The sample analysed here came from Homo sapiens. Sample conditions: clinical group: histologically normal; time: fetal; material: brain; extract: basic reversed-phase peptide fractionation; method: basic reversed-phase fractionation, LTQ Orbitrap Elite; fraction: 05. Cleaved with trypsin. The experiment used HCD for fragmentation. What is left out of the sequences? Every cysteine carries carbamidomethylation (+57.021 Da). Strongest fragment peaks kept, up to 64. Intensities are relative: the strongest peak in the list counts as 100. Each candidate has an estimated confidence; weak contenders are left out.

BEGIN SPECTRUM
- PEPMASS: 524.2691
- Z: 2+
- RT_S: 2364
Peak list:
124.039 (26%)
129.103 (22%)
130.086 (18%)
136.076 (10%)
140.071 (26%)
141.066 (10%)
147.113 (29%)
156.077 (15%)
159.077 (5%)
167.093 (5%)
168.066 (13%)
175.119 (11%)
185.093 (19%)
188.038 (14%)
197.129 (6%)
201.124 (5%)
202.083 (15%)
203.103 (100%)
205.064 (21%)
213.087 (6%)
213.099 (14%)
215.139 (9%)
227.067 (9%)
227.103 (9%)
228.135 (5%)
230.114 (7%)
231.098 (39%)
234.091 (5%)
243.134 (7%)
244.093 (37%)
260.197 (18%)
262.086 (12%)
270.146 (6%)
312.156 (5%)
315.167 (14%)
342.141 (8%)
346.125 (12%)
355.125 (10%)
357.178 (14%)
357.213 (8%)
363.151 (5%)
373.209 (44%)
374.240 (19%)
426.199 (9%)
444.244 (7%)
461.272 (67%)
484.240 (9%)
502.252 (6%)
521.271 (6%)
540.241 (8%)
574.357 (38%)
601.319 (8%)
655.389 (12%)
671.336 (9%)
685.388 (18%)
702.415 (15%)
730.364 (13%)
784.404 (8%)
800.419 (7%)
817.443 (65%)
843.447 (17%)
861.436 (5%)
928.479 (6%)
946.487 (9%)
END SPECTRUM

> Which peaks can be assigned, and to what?
147.113 [y(1)]; 260.197 [y(2)]; 374.240 [y(3)]; 461.272 [y(4)]; 574.357 [y(5)]; 702.415 [y(6)]; 817.443 [y(7)]; 946.487 [y(8)]; 231.098 [b(2)]; 346.125 [b(3)]; 129.103 [y(1)-H2O]; 130.086 [y(1)-NH3]; 357.213 [y(3)-NH3]; 444.244 [y(4)-NH3]; 685.388 [y(6)-NH3]; 800.419 [y(7)-NH3]; 928.479 [y(8)-H2O]; 213.087 [b(2)-H2O]; 203.103 [a(2)]; 201.124 [int IS]; 202.083 [int SN]; 228.135 [int NI]; 244.093 [int DQ]; 315.167 [int ISN]; 357.178 [int DQI]

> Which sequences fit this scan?
TQ[+0.9840]DQISNIK (confident)

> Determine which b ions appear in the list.
b2 and b3.

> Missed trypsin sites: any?
No.